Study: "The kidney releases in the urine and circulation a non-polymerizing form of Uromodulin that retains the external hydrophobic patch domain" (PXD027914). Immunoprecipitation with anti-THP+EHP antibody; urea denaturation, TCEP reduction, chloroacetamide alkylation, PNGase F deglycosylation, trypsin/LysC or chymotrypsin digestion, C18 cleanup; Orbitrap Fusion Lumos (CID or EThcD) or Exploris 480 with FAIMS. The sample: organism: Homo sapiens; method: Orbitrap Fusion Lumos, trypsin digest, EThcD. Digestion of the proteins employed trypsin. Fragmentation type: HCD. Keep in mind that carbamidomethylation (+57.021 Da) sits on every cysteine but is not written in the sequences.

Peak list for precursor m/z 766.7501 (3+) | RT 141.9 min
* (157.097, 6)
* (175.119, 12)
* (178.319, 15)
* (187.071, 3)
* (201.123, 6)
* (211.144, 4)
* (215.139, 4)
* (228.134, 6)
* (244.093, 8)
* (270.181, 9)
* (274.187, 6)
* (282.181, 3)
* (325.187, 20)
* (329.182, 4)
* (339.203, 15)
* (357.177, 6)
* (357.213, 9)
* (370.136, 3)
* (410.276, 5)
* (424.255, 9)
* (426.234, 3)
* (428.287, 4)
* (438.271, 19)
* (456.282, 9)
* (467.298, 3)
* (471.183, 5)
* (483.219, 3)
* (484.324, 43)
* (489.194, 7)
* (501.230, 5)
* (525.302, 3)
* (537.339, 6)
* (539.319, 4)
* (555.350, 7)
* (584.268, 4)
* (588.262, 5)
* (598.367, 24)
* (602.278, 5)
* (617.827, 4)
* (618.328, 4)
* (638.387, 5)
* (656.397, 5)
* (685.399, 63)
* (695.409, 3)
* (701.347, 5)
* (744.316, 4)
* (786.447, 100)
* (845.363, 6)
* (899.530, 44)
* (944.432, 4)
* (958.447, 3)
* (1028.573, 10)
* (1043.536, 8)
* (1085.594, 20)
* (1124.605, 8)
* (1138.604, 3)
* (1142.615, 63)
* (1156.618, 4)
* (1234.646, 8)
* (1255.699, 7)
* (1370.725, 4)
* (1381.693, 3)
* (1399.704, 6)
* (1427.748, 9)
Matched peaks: 786.447 -> y7, 685.399 -> y6, 1142.615 -> y11, 899.530 -> y8, 484.324 -> y4, 598.367 -> y5, 325.187 -> internal NPI, 1085.594 -> y10, 438.271 -> b5-H2O, 339.203 -> b4-H2O, 175.119 -> y1, 1028.573 -> y9, 357.213 -> b4, 1427.748 -> y14, 270.181 -> b3, 456.282 -> b5, 424.255 -> internal NPIV, 244.093 -> internal AGD, 1043.536 -> b12, 1124.605 -> y11-H2O, 1255.699 -> y12, 555.350 -> b6, 537.339 -> b6-H2O, 274.187 -> y2, 228.134 -> internal IGG, 201.123 -> internal LS, 357.177 -> internal AGDI, 1399.704 -> b16, 157.097 -> b2, 656.397 -> b7, 638.387 -> b7-H2O, 428.287 -> a5, 215.139 -> internal LT, 1370.725 -> y13, 211.144 -> internal PI, 1156.618 -> b13, 467.298 -> y4-NH3, 187.071 -> internal GE, 1138.604 -> b13-H2O, 1381.693 -> b16-H2O, 695.409 -> b8-H2O
Assignment: GVLSVVTGSAGDIGGELTSNPIVR (99%)
Molecular formula: C98H168N28O35; Precursor error: +2.5 ppm